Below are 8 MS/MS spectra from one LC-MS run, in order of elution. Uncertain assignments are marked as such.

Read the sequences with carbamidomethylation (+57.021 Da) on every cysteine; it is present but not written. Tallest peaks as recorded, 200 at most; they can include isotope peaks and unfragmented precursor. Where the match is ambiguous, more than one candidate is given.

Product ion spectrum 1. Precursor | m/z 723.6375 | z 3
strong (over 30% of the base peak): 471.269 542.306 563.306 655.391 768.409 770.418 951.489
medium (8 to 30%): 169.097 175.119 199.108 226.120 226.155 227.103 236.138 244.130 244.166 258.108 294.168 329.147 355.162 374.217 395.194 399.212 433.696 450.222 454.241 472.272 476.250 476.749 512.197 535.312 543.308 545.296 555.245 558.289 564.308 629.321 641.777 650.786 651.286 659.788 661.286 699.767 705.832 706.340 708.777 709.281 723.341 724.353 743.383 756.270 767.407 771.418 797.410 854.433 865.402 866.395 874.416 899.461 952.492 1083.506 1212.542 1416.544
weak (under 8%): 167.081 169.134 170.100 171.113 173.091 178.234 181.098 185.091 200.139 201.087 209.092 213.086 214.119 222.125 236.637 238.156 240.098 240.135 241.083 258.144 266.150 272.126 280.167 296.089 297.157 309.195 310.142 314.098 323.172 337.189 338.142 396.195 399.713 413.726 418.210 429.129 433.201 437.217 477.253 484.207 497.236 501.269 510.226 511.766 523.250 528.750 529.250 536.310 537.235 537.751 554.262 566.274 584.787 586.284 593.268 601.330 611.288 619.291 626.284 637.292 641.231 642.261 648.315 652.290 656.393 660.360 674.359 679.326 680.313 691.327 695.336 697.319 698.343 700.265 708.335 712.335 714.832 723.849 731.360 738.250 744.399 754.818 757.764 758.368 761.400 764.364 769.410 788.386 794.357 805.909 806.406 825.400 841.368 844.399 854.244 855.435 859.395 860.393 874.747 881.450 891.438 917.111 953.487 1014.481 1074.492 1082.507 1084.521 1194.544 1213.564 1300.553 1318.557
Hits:
- RHS[+79.9663]SLPTES[+79.9663]DEDIAPAQR: 0.50
- RHSS[+79.9663]LPTES[+79.9663]DEDIAPAQR: 0.40
- RHS[+79.9663]SLPT[+79.9663]ESDEDIAPAQR: 0.05
Protein match: AP-3 complex subunit delta-1 (Ap3d1, O54774) | Position in protein: 752-769 | Protein's organism: Mus musculus
Fragment annotation (best match): 169.097 = internal-AP, 170.100 = internal-AP isotope, 171.113 = internal-PT-CO, 175.119 = y1, 181.098 = internal-PT-H2O, 199.108 = internal-PT, 236.138 = y4++, 236.637 = y4++ isotope, 240.135 = internal-APA, 294.168 = b2, 297.157 = internal-PAQ, 374.217 = y3, 450.222 = b4-H3PO4, 454.241 = y4-NH3, 471.269 = y4, 472.272 = y4 isotope, 542.306 = y5, 543.308 = y5 isotope, 563.306 = b5-H3PO4, 564.308 = b5-H3PO4 isotope, 655.391 = y6, 656.393 = y6 isotope, 660.360 = b6-H3PO4, 661.286 = b5, 705.832 = y13-H3PO4++, 706.340 = y13-H3PO4++ isotope, 708.777 = b12-H3PO4++, 709.281 = b12-H3PO4++ isotope, 754.818 = y13++, 757.764 = b12++, 761.400 = b7-H3PO4, 770.418 = y7, 771.418 = y7 isotope, 841.368 = b7-H2O, 881.450 = y8-H2O, 899.461 = y8, 1014.481 = y9, 1083.506 = y10-H3PO4, 1212.542 = y11-H3PO4, 1416.544 = b12-H3PO4

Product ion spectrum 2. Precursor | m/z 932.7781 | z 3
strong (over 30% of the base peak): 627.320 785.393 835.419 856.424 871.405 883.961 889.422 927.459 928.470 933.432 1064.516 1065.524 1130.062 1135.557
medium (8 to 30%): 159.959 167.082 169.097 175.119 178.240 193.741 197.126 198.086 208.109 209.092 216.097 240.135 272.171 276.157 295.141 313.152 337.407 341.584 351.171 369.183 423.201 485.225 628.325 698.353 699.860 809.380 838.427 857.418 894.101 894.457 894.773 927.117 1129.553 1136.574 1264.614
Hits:
- QPSQPTTSQS[+79.9663]LGQLQAHAASAPGSNPR: 0.30
- QPSQPTTS[+79.9663]QSLGQLQAHAASAPGSNPR: 0.20
- QPSQPTT[+79.9663]SQSLGQLQAHAASAPGSNPR: 0.15
- QPSQPT[+79.9663]TSQSLGQLQAHAASAPGSNPR: 0.10
Fragment annotation (best match): 169.097 = internal-AP, 175.119 = y1, 198.086 = internal-SQ-H2O, 208.109 = b2-H2O, 209.092 = b2-NH3, 216.097 = internal-SQ, 272.171 = y2, 295.141 = b3-H2O, 313.152 = b3, 369.183 = y3-NH3, 423.201 = b4-H2O, 627.320 = y6, 628.325 = y6 isotope, 698.353 = y7, 785.393 = y8, 809.380 = b8-H2O, 838.427 = y9-H2O, 856.424 = y9, 927.459 = y10, 928.470 = y10 isotope, 1064.516 = y11, 1065.524 = y11 isotope, 1129.553 = y23-H3PO4++, 1130.062 = y23-H3PO4++ isotope, 1135.557 = y12

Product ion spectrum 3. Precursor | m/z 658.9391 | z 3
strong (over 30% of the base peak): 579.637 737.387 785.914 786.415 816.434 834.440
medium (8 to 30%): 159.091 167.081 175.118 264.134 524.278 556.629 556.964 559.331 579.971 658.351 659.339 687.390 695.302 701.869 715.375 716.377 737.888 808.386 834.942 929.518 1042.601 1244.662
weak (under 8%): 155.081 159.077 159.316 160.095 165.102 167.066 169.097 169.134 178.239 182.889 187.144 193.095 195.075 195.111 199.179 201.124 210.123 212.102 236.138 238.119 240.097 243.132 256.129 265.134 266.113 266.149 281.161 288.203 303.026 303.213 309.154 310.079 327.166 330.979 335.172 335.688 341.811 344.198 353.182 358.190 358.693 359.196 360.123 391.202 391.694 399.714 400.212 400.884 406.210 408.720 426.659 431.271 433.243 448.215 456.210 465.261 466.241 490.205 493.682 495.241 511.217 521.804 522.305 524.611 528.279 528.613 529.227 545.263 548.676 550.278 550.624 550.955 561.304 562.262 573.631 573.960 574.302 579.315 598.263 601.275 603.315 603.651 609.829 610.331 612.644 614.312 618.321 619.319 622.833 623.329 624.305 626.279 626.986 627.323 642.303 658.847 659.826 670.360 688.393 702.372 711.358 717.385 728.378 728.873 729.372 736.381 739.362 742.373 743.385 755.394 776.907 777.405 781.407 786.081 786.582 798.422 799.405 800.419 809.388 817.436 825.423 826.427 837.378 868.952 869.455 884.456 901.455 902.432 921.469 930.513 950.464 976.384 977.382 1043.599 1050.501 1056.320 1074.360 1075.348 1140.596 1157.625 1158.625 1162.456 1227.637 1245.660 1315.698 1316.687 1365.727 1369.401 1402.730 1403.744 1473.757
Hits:
- S[+79.9663]PGHEGEGGGEWPGISGER: 0.90
Monoisotopic mass: 1973.7905 Da | Precursor error: +2.5 ppm | Matched intensity: 11% | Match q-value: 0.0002 | Protein match: non-specific serine/threonine protein kinase (Lmtk3, A0A3B2WCD2) | Position in protein: 877-895 | Protein's organism: Mus musculus | Order not fixed by the main ion series: S1-E11, S16-E18
Fragment annotation: 159.091 = Imm-W, 160.095 = Imm-W isotope, 167.081 = b2-H3PO4, 175.118 = y1, 358.190 = y7++, 358.693 = y7++ isotope, 359.196 = y7++ 2nd isotope, 448.215 = y4, 490.205 = b5-H3PO4, 561.304 = y5, 618.321 = y6, 619.319 = y6 isotope, 626.279 = prec-H3PO4+++, 715.375 = y7, 716.377 = y7 isotope, 717.385 = y7 2nd isotope, 901.455 = y8, 976.384 = b11-H3PO4, 977.382 = b11-H3PO4 isotope, 1074.360 = b11, 1162.456 = b12-H3PO4

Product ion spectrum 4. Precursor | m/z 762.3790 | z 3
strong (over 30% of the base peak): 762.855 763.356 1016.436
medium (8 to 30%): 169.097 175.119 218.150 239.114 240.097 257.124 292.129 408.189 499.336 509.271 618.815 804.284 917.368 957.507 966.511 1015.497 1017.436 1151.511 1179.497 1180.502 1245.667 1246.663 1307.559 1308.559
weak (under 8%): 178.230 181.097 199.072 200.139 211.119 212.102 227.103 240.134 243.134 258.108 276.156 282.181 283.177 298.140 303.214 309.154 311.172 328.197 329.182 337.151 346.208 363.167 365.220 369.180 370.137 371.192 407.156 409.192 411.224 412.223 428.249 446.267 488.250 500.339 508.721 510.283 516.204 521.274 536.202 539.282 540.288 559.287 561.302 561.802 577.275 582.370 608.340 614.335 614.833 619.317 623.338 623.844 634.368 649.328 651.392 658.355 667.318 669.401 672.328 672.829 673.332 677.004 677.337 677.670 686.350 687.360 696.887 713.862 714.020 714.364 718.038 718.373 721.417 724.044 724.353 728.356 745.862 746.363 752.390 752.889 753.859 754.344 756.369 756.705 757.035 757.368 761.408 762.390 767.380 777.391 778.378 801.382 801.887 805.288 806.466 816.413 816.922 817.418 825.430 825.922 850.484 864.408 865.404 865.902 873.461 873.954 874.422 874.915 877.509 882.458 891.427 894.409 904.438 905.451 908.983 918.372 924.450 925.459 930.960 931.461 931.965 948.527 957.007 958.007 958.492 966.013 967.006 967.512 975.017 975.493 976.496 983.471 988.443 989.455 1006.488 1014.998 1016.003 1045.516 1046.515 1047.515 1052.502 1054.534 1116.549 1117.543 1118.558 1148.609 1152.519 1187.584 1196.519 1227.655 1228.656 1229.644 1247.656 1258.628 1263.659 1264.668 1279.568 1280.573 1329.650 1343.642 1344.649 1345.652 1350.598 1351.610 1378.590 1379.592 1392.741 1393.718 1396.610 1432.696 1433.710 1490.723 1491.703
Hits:
- QQPALEQFPEAAAHST[+79.9663]PVKR: 0.95
Monoisotopic mass: 2284.1001 Da | Precursor error: +6.6 ppm | Matched intensity: 31% | Order not fixed by the main ion series: P3-A4, L5-Q7, P9-A11, S15-T16, P17-V18
Fragment annotation: 175.119 = y1, 239.114 = b2-H2O, 240.097 = b2-NH3, 257.124 = b2, 282.181 = internal-PAL, 298.140 = internal-PEA, 303.214 = y2, 337.151 = b3-NH3, 371.192 = internal-LEQ, 408.189 = b4-NH3, 409.192 = b4-NH3 isotope, 411.224 = internal-PALE, 412.223 = internal-PALE isotope, 499.336 = y4, 500.339 = y4 isotope, 521.274 = b5-NH3, 539.282 = internal-PALEQ, 540.288 = internal-PALEQ isotope, 577.275 = internal-PEAAAH, 582.370 = y5-H3PO4, 623.338 = y12-H3PO4++, 623.844 = y12-H3PO4++ isotope, 649.328 = b6-H2O, 669.401 = y6-H3PO4, 672.328 = y12++, 672.829 = y12++ isotope, 673.332 = y12++ 2nd isotope, 677.004 = y18+++, 677.337 = y18+++ isotope, 677.670 = y18+++ 2nd isotope, 686.350 = internal-PALEQF, 745.862 = y13++, 746.363 = y13++ isotope, 756.369 = prec-H2O+++, 756.705 = prec-NH3+++, 757.035 = prec-NH3+++ isotope, 757.368 = prec-NH3+++ 2nd isotope, 767.380 = y6, 777.391 = b7-H2O, 778.378 = b7-NH3, 801.382 = y14-NH3++, 801.887 = y14-NH3++ isotope, 806.466 = y7-H3PO4, 825.430 = y15-H3PO4++, 865.404 = y15-H2O++, 865.902 = y15-H2O++ isotope, 904.438 = y7, 924.450 = b8-H2O, 925.459 = b8-H2O isotope, 930.960 = y16++, 931.461 = y16++ isotope, 931.965 = y16++ 2nd isotope, 966.013 = y18-H3PO4++, 966.511 = y18-H3PO4++ isotope, 967.006 = y18-H3PO4++ 2nd isotope, 967.512 = y18-H3PO4++ 3rd isotope, 1006.488 = y18-NH3++, 1014.998 = y18++, 1015.497 = y18++ isotope, 1016.003 = y18++ 2nd isotope, 1046.515 = y9, 1047.515 = y9 isotope, 1148.609 = y11-H3PO4, 1245.667 = y12-H3PO4, 1246.663 = y12-H3PO4 isotope, 1247.656 = y12-H3PO4 2nd isotope, 1343.642 = y12, 1344.649 = y12 isotope, 1345.652 = y12 2nd isotope, 1392.741 = y13-H3PO4, 1490.723 = y13

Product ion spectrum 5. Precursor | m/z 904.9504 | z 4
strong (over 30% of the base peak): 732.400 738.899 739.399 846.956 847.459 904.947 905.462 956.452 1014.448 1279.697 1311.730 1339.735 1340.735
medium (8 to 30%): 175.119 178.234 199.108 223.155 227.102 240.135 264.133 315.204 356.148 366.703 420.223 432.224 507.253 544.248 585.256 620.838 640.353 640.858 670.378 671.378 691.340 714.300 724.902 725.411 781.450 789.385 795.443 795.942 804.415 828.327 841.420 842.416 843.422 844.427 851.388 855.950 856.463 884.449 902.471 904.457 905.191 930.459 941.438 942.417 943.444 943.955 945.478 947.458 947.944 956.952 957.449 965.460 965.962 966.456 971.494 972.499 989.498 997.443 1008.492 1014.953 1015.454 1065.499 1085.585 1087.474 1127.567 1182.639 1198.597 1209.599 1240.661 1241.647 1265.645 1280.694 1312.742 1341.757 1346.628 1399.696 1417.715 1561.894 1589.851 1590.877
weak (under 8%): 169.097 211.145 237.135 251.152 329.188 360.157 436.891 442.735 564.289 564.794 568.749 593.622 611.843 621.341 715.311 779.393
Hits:
- VSIQSRPGSSQLVHIPEETQENISTS[+79.9663]PKSSSAR: 0.85
Monoisotopic mass: 3615.7530 Da | Precursor error: +5.4 ppm | Matched intensity: 45% | Protein match: Phospholipid phosphatase-related protein type 4 (Plppr4, Q7TME0) | Position in protein: 524-556 | Protein's organism: Mus musculus | Order not fixed by the main ion series: V1-R6, P7-Q11, P16-I23, S24-S26, P27-K28, S30-A32
Fragment annotation: 169.097 = b2-H2O, 175.119 = y1, 356.148 = internal-PEE, 366.703 = y7++, 420.223 = y4, 507.253 = y5, 544.248 = y10++, 564.289 = b11++, 564.794 = b11++ isotope, 620.838 = b12++, 621.341 = b12++ isotope, 670.378 = b13++, 671.378 = b6, 732.400 = y7, 738.899 = b14++, 739.399 = b14++ isotope, 795.443 = b15++, 795.942 = b15++ isotope, 902.471 = y9-H3PO4, 904.947 = prec++++, 905.191 = prec++++ isotope, 965.460 = y18-H3PO4++, 965.962 = y18-H3PO4++ isotope, 966.456 = y18-H3PO4++ 2nd isotope, 989.498 = y10-H3PO4, 1014.448 = y18++, 1014.953 = y18++ isotope, 1015.454 = y18++ 2nd isotope, 1087.474 = y10, 1127.567 = b11, 1240.661 = b12, 1265.645 = b23++, 1311.730 = a13, 1312.742 = a13 isotope, 1339.735 = b13, 1340.735 = b13 isotope, 1589.851 = b15

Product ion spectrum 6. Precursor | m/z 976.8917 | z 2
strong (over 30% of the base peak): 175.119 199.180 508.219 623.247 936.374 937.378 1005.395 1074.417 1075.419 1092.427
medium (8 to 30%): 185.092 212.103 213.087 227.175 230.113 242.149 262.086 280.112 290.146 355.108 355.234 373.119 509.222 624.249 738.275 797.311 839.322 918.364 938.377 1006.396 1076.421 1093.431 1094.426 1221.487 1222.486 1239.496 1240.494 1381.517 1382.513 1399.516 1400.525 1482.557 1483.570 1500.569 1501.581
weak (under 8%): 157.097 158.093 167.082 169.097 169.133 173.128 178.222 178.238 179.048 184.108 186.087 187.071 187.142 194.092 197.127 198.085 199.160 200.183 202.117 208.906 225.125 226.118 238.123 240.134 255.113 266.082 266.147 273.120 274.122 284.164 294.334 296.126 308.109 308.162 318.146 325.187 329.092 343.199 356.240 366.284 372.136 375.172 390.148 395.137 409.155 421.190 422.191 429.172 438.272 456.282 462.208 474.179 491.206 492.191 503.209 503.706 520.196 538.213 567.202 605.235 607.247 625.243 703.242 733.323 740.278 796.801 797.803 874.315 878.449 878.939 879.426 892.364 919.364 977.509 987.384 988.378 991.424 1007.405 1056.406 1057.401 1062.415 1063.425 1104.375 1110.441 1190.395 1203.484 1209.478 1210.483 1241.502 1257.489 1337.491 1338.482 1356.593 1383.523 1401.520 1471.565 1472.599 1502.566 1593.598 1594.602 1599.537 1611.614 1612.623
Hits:
- LLQTCFSS[+79.9663]PTDDSMDR: 0.98
Monoisotopic mass: 1951.7693 Da | Precursor error: -0.2 ppm | Matched intensity: 60% | Protein match: Hsp70-binding protein 1 (Hspbp1, Q99P31) | Position in protein: 342-357 | Protein's organism: Mus musculus | Order not fixed by the main ion series: S7-S8
Fragment annotation: 158.093 = y1-NH3, 175.119 = y1, 199.180 = a2, 200.183 = a2 isotope, 202.117 = internal-QT-CO, 212.103 = internal-QT-H2O, 227.175 = b2, 230.113 = internal-QT, 242.149 = internal-LQ, 262.086 = internal-TC, 273.120 = y2-NH3, 280.112 = internal-CF-CO, 290.146 = y2, 308.109 = internal-CF, 325.187 = internal-LQT-H2O, 343.199 = internal-LQT, 355.234 = b3, 356.240 = b3 isotope, 372.136 = internal-QTC-H2O, 390.148 = internal-QTC, 395.137 = internal-CFS, 409.155 = internal-TCF, 421.190 = y3, 422.191 = y3 isotope, 438.272 = b4-H2O, 456.282 = b4, 503.209 = y9-H3PO4++, 503.706 = y9-H3PO4++ isotope, 508.219 = y4, 509.222 = y4 isotope, 605.235 = y5-H2O, 623.247 = y5, 624.249 = y5 isotope, 738.275 = y6, 839.322 = y7, 918.364 = y8-H2O, 919.364 = y8-H2O isotope, 936.374 = y8, 937.378 = y8 isotope, 938.377 = y8 2nd isotope, 1005.395 = y9-H3PO4, 1006.396 = y9-H3PO4 isotope, 1007.405 = y9-H3PO4 2nd isotope, 1092.427 = y10-H3PO4, 1093.431 = y10-H3PO4 isotope, 1094.426 = y10-H3PO4 2nd isotope, 1190.395 = y10, 1239.496 = y11-H3PO4, 1240.494 = y11-H3PO4 isotope, 1241.502 = y11-H3PO4 2nd isotope, 1337.491 = y11, 1399.516 = y12-H3PO4, 1400.525 = y12-H3PO4 isotope, 1401.520 = y12-H3PO4 2nd isotope, 1500.569 = y13-H3PO4, 1501.581 = y13-H3PO4 isotope

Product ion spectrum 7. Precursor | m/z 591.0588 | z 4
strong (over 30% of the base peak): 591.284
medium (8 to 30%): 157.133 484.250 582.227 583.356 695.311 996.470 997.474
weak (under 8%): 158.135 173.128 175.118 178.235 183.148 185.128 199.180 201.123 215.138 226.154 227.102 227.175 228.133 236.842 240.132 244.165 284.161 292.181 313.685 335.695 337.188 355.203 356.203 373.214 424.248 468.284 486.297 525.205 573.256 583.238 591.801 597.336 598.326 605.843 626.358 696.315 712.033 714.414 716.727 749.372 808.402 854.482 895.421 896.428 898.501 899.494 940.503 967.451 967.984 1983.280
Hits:
- VQSLEGEKLS[+79.9663]PKSDISPLTPR: 0.65
- VQS[+79.9663]LEGEKLSPKSDISPLTPR: 0.25
Protein match: Microtubule-associated protein 1B (Map1b, P14873) | Position in protein: 1766-1786 | Protein's organism: Mus musculus
Fragment annotation (best match): 175.118 = y1, 228.133 = b2, 292.181 = y5++, 335.695 = y6++, 355.203 = y3-H2O, 373.214 = y3, 468.284 = y4-H2O, 484.250 = b9-NH3++, 486.297 = y4, 583.356 = y5, 597.336 = y11-NH3++, 605.843 = y11++, 712.033 = y19+++, 898.501 = y8

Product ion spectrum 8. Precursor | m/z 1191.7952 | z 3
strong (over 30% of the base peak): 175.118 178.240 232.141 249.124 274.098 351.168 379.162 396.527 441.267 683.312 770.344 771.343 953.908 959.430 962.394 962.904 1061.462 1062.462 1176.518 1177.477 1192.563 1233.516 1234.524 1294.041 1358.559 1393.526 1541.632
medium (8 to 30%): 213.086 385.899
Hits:
- SSGFYEDPSSTGGPDS[+79.9663]PPSTFCGDSGFSGSGSYGR: 0.25
- SSGFY[+79.9663]EDPSSTGGPDSPPSTFCGDSGFSGSGSYGR: 0.10
- SSGFYEDPS[+79.9663]STGGPDSPPSTFCGDSGFSGSGSYGR: 0.05
- SSGFYEDPSS[+79.9663]TGGPDSPPSTFCGDSGFSGSGSYGR: 0.05
Fragment annotation (best match): 175.118 = y1, 213.086 = internal-DP, 232.141 = y2, 249.124 = internal-TF, 351.168 = a4, 379.162 = b4, 683.312 = y7, 770.344 = y8, 771.343 = y8 isotope, 1061.462 = y11, 1062.462 = y11 isotope, 1233.516 = y13, 1234.524 = y13 isotope

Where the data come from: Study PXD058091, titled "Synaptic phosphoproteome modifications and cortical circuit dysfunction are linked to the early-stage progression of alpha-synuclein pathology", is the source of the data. Sample: Mus musculus. Experimental condition: strain: C57; material: sensorimotor cortex homogenate; treatment: monomeric alpha-synuclein (control); time: 3 months post-injection; extract: phosphopeptide enrichment (PolyMAC). Protease for the digest: trypsin. For these measurements the instrument was Orbitrap Fusion Lumos and fragmentation was done by HCD.